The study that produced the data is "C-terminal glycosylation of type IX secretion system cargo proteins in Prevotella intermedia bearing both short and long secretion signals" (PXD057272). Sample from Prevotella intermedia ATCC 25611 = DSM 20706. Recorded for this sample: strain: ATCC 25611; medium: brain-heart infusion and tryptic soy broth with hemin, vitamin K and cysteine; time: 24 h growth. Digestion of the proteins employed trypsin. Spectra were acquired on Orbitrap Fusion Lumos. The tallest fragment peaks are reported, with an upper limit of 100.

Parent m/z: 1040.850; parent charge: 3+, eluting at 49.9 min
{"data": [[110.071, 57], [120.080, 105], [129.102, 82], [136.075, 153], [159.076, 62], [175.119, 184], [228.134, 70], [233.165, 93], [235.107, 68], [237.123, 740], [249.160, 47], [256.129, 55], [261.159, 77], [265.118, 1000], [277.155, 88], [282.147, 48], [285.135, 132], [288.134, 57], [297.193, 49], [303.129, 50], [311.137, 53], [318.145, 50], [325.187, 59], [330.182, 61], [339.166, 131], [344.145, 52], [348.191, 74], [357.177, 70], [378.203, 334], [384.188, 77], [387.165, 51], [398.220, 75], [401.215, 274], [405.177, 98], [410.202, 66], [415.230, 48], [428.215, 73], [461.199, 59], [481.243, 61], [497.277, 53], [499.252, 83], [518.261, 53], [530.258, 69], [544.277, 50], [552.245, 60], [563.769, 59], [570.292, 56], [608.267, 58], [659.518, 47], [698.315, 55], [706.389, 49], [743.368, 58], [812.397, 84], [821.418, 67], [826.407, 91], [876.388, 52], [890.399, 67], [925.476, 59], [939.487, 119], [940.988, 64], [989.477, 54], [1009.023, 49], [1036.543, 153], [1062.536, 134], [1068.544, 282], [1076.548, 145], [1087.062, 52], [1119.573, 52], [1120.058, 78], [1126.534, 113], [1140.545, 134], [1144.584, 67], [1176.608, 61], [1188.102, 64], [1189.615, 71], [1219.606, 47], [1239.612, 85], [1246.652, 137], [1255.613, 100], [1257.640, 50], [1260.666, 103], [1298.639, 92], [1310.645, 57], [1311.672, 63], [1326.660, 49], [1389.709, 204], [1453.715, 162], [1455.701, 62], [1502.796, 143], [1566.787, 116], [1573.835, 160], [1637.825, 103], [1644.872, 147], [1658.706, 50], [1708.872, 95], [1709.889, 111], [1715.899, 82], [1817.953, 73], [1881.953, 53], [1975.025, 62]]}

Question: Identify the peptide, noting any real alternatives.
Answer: TYIFSASNTPSATAAALE(me)ALHIM(ox)QAEPER (confidence 90%)

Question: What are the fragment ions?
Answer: 110.07 [imm. H] | 120.08 [imm. F] | 136.08 [imm. Y] | 159.08 [int(SA)] | 175.12 [y_1] | 233.17 [int(IF-CO)] | 235.11 [int(FS)] | 237.12 [a_2] | 249.16 [int(YI-CO)] | 256.13 [int(PSA)] | 261.16 [int(IF)] | 265.12 [b_2] | 277.16 [int(YI)] | 303.13 [int(SNT)] | 330.18 [int(IFS-H2O)] | 348.19 [int(IFS)] | 357.18 [int(TPSA)] | 378.20 [b_3] | 384.19 [y_3-NH3] | 401.22 [y_3] | 428.22 [int(PSATA)] | 499.25 [int(PSATAA)] | 530.26 [y_4] | 563.77 [y_9++] | 876.39 [y_7] | 925.48 [y_8-CH4SO] | 940.99 [y_17++] | 989.48 [y_8] | 1036.54 [y_20-CH4SO++] | 1062.54 [y_9-CH4SO] | 1068.54 [y_20++] | 1126.53 [y_9] | 1219.61 [y_23++] | 1239.61 [y_10] | 1246.65 [y_11-CH4SO] | 1298.64 [y_25++] | 1310.65 [y_11] | 1389.71 [y_12-CH4SO] | 1453.72 [y_12] | 1502.80 [y_13-CH4SO] | 1566.79 [y_13] | 1573.84 [y_14-CH4SO] | 1637.83 [y_14] | 1644.87 [y_15-CH4SO] | 1708.87 [y_15] | 1709.89 [y_15 iso1] | 1715.90 [y_16-CH4SO] | 1975.03 [y_19-CH4SO]

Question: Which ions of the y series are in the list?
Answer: y1, y3, y4, y7, y8, y9, y10, y11, y12, y13, y14, y15, y17, y20, y23 and y25.